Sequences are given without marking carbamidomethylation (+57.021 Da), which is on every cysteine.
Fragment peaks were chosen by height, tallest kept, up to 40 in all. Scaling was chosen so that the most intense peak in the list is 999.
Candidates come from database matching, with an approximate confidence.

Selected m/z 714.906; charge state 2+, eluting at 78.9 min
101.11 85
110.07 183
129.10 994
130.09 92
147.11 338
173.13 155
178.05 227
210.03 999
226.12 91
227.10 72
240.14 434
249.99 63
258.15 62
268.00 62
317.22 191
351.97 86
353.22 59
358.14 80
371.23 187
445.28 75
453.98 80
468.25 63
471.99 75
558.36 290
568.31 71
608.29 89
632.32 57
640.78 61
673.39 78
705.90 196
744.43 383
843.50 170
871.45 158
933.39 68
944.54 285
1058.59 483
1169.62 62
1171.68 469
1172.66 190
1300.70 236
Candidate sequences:
1) KEINTVADLQGLK, 99%
Calculated monoisotopic mass: 1427.7984 Da; Bond coverage: 12 of 12; Measured neutral mass: 1427.797 Da; Residues the ladder does not order: none
Matched peaks: 101.11 -> a1, 129.10 -> y1-H2O, 130.09 -> y1-NH3, 147.11 -> y1, 240.14 -> b2-H2O, 258.15 -> b2, 317.22 -> y3, 353.22 -> b3-H2O, 371.23 -> b3, 445.28 -> y4, 468.25 -> b4-NH3, 558.36 -> y5, 568.31 -> b5-H2O, 673.39 -> y6, 705.90 -> precursor-H2O²⁺, 744.43 -> y7, 843.50 -> y8, 871.45 -> b8, 944.54 -> y9, 1058.59 -> y10, 1169.62 -> b11, 1171.68 -> y11, 1300.70 -> y12

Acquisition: Proteolysis was carried out with trypsin. Instrument for these spectra: Q Exactive.